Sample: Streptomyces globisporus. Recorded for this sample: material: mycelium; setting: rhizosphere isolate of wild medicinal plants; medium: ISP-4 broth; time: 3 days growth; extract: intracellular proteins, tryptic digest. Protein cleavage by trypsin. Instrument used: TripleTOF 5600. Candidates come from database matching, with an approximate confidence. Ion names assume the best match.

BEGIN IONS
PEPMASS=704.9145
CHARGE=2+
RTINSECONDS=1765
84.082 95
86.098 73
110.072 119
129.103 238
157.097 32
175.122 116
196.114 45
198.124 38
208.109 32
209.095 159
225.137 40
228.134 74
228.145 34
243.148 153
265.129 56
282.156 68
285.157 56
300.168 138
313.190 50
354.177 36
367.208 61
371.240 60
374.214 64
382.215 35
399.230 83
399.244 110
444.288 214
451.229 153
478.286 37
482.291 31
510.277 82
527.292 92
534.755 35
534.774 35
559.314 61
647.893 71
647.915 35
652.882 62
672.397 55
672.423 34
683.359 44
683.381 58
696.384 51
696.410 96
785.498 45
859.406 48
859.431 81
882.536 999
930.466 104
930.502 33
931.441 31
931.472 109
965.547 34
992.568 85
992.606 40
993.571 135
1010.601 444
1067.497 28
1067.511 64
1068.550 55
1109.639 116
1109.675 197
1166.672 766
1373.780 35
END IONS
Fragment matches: [(175.122, "y1 +R"), (444.288, "y4 +AVV"), (559.314, "y5 +D"), (672.397, "y6 +L"), (785.498, "y7 +L"), (882.536, "y8 +P"), (1010.601, "y9 +Q"), (1109.675, "y10 +V"), (1166.672, "y11 +G"), (647.893, "y12^2 +K"), (243.148, "b2 +NK"), (300.168, "b3 +G"), (399.230, "b4 +V"), (527.292, "b5 +Q"), (965.547, "b9"), (992.606, "y9-H2O"), (993.571, "y9-NH3"), (225.137, "b2-H2O"), (282.156, "b3-H2O"), (382.215, "b4-NH3"), (510.277, "b5-NH3"), (371.240, "a4"), (696.410, "p-NH3^2"), (129.103, "int(GV-CO)"), (157.097, "int(GV)"), (228.134, "int(VQ)"), (285.157, "int(GVQ)"), (84.082, "immonium K-NH3"), (86.098, "immonium L/I")]
Putative peptide: NKGVQPLLDAVVR
Probability correct: 99%
PTMs: none
Error: -3.8 ppm
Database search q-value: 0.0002
Source protein: Elongation factor G (fusA, A0ABM9GR46)